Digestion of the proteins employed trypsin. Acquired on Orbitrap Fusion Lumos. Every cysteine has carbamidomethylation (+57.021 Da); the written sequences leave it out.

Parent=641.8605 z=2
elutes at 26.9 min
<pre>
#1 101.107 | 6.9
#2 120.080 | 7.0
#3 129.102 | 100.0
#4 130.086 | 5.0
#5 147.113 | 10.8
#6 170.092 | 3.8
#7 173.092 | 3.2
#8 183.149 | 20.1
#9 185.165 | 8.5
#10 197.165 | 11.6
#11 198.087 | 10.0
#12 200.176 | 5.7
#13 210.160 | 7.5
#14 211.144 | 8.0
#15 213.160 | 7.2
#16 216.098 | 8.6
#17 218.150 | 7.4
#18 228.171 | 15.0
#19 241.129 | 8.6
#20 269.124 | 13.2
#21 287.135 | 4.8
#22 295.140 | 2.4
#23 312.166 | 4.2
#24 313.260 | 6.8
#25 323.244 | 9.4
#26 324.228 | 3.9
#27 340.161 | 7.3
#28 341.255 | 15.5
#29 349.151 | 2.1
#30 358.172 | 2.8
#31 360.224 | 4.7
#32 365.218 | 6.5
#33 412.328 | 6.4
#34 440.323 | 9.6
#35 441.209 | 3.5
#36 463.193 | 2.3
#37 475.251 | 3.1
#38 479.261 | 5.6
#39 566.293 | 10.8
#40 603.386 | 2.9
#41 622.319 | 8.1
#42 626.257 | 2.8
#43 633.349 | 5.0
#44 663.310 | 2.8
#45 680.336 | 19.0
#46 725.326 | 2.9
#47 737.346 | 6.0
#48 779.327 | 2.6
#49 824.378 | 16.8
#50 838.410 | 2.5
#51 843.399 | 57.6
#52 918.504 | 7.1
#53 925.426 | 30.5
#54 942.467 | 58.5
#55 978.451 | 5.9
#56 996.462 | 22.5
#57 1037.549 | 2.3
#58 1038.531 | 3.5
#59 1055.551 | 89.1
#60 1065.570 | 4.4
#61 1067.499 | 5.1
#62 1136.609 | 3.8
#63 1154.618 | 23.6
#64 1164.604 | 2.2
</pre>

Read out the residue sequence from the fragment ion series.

The precursor is at m/z 641.8605, its charge is 2+, and its neutral mass is 1281.706 Da.

The y series is read from the C-terminus and starts from water plus a proton (19.018):
y1 147.113: +128.095 = K
y2 218.150: +71.037 = A
y3 365.218: +147.068 = F
y4 479.261: +114.043 = N
y5 566.293: +87.032 = S
y6 680.336: +114.043 = N
y7 843.399: +163.063 = Y
y8 942.467: +99.068 = V
y9 1055.551: +113.084 = L/I
y10 1154.618: +99.067 = V
The whole peptide (MH+) lies 128.10 above the last y ion, matching K

b ladder from the N-terminus, baseline proton = 1.007:
b2 228.171: +227.164 = possibly K + V (order not shown)
b3 341.255: +113.084 = L/I
b4 440.323: +99.068 = V
b5 603.386: +163.063 = Y
b 918.504: +315.118 = possibly E + W (order not shown)
b 1065.570: +147.066 = F
b 1136.609: +71.039 = A
Mass difference, last b ion to MH+ minus H2O: 128.09 = K

Matched peptide: KVIVYNSNFAK. Calculated mass: 1281.708 Da. Caveat: nothing in these steps tells L from I.

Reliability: 0.99
Fragment annotation:
- a1, 101.107
- immonium F, 120.080
- y1-H2O, 129.102
- y1-NH3, 130.086
- y1, 147.113
- int. VI-CO, 185.165
- a2, 200.176
- b2-H2O, 210.160
- b2-NH3, 211.144
- int. VI, 213.160
- y2, 218.150
- b2, 228.171
- a3, 313.260
- b3-H2O, 323.244
- b3-NH3, 324.228
- b3, 341.255
- int. SNF, 349.151
- y3, 365.218
- a4, 412.328
- b4, 440.323
- int. NSNF, 463.193
- y4, 479.261
- y5, 566.293
- b5, 603.386
- p-NH3++, 633.349
- y6-NH3, 663.310
- y6, 680.336
- y7, 843.399
- b8, 918.504
- y8, 942.467
- y9-H2O, 1037.549
- y9-NH3, 1038.531
- y9, 1055.551
- b9, 1065.570
- b10, 1136.609
- y10, 1154.618
Apparently also in the isolation window: GGTAATSDFDNVK (2+, m/z 641.80): b3 216.098, b4 287.135, b5 358.172, y3 360.224, y4 475.251, y5 622.319, y6 737.346, y7 824.378, y8 925.426, y9 996.462, y10 1067.499